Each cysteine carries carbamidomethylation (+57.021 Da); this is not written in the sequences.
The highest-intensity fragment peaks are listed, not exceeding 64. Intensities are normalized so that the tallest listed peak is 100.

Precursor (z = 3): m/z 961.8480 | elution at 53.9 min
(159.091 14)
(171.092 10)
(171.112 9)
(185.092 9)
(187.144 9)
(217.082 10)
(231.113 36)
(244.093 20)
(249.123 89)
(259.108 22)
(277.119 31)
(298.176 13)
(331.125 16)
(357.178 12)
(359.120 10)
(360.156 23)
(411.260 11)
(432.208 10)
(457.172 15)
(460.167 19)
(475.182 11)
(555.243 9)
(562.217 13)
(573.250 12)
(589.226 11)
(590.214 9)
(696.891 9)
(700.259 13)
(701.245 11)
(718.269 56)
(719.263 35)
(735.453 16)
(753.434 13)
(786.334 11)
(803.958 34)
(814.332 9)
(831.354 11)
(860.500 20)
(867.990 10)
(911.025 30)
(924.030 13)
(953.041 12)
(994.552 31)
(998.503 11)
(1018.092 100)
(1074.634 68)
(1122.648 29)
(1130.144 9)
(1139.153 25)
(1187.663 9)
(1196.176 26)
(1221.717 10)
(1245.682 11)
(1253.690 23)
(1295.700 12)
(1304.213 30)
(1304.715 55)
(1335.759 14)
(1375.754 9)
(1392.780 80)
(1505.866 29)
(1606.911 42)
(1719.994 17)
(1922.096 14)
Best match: EFTDNELITTLTIGNVKCVRVYKAV [near certain]
Elemental formula: C128H211N33O40S | Calculated monoisotopic mass: 2882.5212 Da | Mass error: +0.3 ppm | Organism: Drosophila melanogaster
Peaks accounted for:
171.11 y2-H2O
217.08 int. TD
244.09 int. NE
249.12 a2
259.11 b2-H2O
277.12 b2
331.13 int. TDN
357.18 int. NEL
359.12 int. DNE
360.16 b3-H2O
460.17 int. TDNE
475.18 b4-H2O
589.23 b5-H2O
590.21 b5-NH3
696.89 y12++
718.27 b6-H2O
735.45 y6
753.43 y13++
803.96 y14++
831.35 b7-H2O
860.50 y15++
911.03 y16++
953.04 y17-NH3++
994.55 y8
1018.09 y18++
1074.63 y19++
1122.65 y9
1130.14 y20-H2O++
1139.15 y20++
1187.66 y21-NH3++
1196.18 y21++
1221.72 y10
1253.69 y22++
1295.70 y23-NH3++
1304.21 y23++
1304.72 y23++ M+1
1335.76 y11
1375.75 y12-NH3
1392.78 y12
1505.87 y13
1606.91 y14
1719.99 y15
1922.10 y17

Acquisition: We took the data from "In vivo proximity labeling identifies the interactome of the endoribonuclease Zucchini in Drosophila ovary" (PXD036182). Biological source: Drosophila melanogaster. Ovaries lysed in SDS, acetone precipitated, urea denatured, reduced, alkylated, trypsin digested; biotinylated peptides enriched on streptavidin beads and eluted with acetonitrile/TFA; label-free LC-MS/MS on Orbitrap Eclipse. Sample details: material: ovary; extract: streptavidin-enriched biotinylated peptides. Cleavage enzyme: trypsin. Spectra were recorded on Orbitrap Eclipse using HCD fragmentation.